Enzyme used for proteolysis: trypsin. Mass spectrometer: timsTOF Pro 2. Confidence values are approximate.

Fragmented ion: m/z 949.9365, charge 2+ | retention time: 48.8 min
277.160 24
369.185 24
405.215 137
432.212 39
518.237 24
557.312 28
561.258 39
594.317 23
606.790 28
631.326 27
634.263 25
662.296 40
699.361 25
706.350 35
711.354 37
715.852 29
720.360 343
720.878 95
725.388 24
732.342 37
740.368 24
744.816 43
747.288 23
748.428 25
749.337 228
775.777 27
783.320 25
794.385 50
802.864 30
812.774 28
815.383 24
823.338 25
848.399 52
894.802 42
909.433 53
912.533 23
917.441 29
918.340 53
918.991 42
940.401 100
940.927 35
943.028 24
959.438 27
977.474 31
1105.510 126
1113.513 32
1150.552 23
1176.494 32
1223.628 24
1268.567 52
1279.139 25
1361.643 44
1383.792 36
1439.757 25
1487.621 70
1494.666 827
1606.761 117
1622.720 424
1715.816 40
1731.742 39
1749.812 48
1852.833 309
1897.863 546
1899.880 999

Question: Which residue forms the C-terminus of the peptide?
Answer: The residue is arginine (R).

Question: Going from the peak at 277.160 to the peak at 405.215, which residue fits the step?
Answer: The peaks are 128.055 apart, matching glutamine (Q) with residue mass 128.059.

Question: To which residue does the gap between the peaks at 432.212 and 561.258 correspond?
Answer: The observed gap, 129.046, agrees with the residue mass of glutamate (E), 129.043.

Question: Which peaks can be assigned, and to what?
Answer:
m/z 277.160: b2
m/z 405.215: b3
m/z 432.212: y3
m/z 561.258: y4
m/z 749.337: y6
m/z 794.385: b6
m/z 802.864: y13-18^2
m/z 848.399: y7
m/z 940.927: parent-18^2
m/z 959.438: y8-18
m/z 1105.510: y9
m/z 1150.552: b9
m/z 1268.567: y10
m/z 1494.666: y12
m/z 1622.720: y13

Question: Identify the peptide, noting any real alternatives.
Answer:
1) LYQPEYQEVSTEEQR | very strong, 99%

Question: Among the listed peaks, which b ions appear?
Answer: b2, b3, b6 and b9.

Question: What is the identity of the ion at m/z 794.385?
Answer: m/z 794.385 = b6; the first 6 residues (LYQPEY), charge 1+.

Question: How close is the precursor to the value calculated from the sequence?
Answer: The deviation from the calculated m/z of 949.9420 is -5.8 ppm.

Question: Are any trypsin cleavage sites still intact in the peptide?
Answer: None present.